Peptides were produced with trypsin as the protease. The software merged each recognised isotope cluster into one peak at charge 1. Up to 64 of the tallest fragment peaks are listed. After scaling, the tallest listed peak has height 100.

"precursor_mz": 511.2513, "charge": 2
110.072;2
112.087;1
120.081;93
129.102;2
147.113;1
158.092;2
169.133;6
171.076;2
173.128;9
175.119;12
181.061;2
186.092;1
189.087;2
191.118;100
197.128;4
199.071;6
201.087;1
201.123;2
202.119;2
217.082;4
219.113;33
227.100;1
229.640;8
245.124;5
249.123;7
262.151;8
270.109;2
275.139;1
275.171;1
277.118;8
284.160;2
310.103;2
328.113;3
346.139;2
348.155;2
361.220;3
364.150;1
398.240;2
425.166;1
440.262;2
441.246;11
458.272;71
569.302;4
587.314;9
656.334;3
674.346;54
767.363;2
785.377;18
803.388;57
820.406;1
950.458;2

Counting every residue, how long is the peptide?
Residue count: 9.

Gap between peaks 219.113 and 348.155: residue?
The gap comes to 129.042. The residue that fits is glutamate (E), residue mass 129.043.

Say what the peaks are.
{"y(1) +R": 175.119, "y(2) +S": 262.151, "y(3) +V": 361.220, "y(4) +P": 458.272, "y(4)++": 229.640, "y(5) +E": 587.314, "y(6) +S": 674.346, "y(7) +E": 803.388, "y(8) +F": 950.458, "b(2) +AF": 219.113, "b(3) +E": 348.155, "y(1)-NH3": 158.092, "y(2)-NH3": 245.124, "y(4)-H2O": 440.262, "y(4)-NH3": 441.246, "y(5)-H2O": 569.302, "y(6)-H2O": 656.334, "y(7)-H2O": 785.377, "a(2)": 191.118, "internal PV-CO": 169.133, "internal ES-CO": 189.087, "internal PV": 197.128, "internal ES-H2O": 199.071, "internal ES": 217.082, "internal FE-CO": 249.123, "internal FE": 277.118, "internal PVS": 284.160, "internal FES-H2O": 346.139, "internal FES": 364.150, "R-NH3 immonium": 112.087, "F immonium": 120.081}

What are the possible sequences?
AFESEPVSR (99%)

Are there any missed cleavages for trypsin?
None present.

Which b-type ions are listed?
b2 and b3.

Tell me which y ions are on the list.
y1, y2, y3, y4, y5, y6, y7 and y8.

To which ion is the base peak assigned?
At m/z 191.118: a(2), corresponding to the first 2 residues (AF), charge 1+, minus CO.